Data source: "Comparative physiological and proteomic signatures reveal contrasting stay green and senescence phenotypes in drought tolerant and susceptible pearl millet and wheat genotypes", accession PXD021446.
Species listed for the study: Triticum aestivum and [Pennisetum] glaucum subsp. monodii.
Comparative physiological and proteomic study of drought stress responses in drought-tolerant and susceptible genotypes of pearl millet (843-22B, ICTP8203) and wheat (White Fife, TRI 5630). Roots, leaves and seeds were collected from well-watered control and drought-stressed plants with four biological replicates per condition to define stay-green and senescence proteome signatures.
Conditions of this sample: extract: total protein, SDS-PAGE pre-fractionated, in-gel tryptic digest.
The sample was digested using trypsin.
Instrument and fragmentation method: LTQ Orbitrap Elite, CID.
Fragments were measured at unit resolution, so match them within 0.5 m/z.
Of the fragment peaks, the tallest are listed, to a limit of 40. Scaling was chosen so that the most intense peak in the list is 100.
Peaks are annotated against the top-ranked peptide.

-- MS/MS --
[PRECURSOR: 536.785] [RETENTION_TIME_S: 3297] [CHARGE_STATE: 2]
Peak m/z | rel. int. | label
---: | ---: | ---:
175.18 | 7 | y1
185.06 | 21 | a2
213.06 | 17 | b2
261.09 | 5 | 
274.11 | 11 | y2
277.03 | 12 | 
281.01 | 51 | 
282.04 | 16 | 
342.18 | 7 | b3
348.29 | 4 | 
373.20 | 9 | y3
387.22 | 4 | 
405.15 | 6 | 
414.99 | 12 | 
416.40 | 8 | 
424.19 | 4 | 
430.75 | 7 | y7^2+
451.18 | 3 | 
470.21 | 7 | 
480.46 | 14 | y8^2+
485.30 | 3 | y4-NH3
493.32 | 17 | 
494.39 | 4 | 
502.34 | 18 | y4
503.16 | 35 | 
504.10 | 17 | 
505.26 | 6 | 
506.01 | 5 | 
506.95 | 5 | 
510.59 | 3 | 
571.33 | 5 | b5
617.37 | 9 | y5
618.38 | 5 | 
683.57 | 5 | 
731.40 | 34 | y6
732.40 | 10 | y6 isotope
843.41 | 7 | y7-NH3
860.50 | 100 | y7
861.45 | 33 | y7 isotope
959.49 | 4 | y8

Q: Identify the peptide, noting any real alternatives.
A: LVENDEVVR, 0.99

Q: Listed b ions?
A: b2, b3 and b5.

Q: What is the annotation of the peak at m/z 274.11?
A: m/z 274.11, ion y2, the last 2 residues (VR), charge 1+.

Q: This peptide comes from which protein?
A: Annexin (LOC123092520, A0A3B5YYB6, Triticum aestivum), residues 188 to 196; number of other genes with the same peptide: 1.